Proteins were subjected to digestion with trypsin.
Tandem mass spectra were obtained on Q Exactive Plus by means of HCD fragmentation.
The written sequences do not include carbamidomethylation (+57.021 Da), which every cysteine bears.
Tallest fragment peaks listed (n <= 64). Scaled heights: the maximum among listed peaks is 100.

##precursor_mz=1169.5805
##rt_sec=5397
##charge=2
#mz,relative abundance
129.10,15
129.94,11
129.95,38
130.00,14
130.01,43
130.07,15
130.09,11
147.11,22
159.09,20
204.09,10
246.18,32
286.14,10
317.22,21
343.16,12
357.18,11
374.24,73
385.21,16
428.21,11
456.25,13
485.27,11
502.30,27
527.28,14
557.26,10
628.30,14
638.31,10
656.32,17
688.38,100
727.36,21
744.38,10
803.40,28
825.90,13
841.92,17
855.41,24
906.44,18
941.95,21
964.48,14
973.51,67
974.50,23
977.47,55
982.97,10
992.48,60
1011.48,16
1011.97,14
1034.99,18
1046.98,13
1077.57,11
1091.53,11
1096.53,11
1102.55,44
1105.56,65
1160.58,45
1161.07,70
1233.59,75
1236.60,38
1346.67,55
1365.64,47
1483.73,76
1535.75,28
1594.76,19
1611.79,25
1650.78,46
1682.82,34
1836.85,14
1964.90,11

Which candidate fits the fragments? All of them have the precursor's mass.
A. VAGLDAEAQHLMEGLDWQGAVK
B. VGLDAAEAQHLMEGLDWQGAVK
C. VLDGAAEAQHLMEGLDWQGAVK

Option B. The number of matched b and y ions is 35 for A, 39 for B and 37 for C.

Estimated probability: 99%
Fragment matches: 147.11 (y1); 246.18 (y2); 317.22 (y3); 374.24 (y4); 502.30 (y5); 688.38 (y6); 803.40 (y7); 973.51 (y9); 1102.55 (y10); 1233.59 (y11); 1346.67 (y12); 1483.73 (y13); 1611.79 (y14); 1682.82 (y15); 841.92 (y15²⁺); 906.44 (y16²⁺); 941.95 (y17²⁺); 977.47 (y18²⁺); 1034.99 (y19²⁺); 1091.53 (y20²⁺); 385.21 (b4); 456.25 (b5); 527.28 (b6); 656.32 (b7); 727.36 (b8); 855.41 (b9); 992.48 (b10); 1105.56 (b11); 1236.60 (b12); 1365.64 (b13); 1535.75 (b15); 1650.78 (b16); 825.90 (b16²⁺); 1836.85 (b17); 1964.90 (b18); 982.97 (b18²⁺); 1011.48 (b19²⁺); 1046.98 (b20²⁺); 1096.53 (b21²⁺); 130.09 (y1-NH3); 485.27 (y5-NH3); 1594.76 (y14-NH3); 638.31 (b7-H2O); 129.10 (a2); 964.48 (a10); 1077.57 (a11); 1160.58 (prec-H2O²⁺); 1161.07 (prec-NH3²⁺); 286.14 (int(GLD)); 343.16 (int(AAEA)); 357.18 (int(GLDA)); 159.09 (imm. W)